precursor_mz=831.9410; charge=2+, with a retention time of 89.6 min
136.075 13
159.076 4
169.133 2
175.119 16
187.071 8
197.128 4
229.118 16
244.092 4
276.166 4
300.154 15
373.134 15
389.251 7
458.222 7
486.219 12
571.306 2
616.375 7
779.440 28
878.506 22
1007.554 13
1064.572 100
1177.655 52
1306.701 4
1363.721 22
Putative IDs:
  LDAGELGEVYQVLTR 99%
Molecular formula: C73H119N19O25; Monoisotopic mass: 1661.8625 Da; Error: +3.0 ppm; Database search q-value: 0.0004; Precursor neutral mass: 1661.867 Da
Peak assignments:
y_1 175.119
y_2 276.166
y_3 389.251
y_5 616.375
y_6 779.440
y_7 878.506
y_8 1007.554
y_9 1064.572
y_10 1177.655
y_11 1306.701
y_12 1363.721
b_2 229.118
b_3 300.154
b_5 486.219
a_5 458.222
int DA-CO 159.076
int DA 187.071
int DAG 244.092
int DAGE 373.134
immonium Y 136.075

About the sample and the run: Sample details: organism: Homo sapiens (ancient); material: dental calculus; extract: demineralized, SP3 protein extraction. Digested with trypsin. The mass spectrometer was Q Exactive.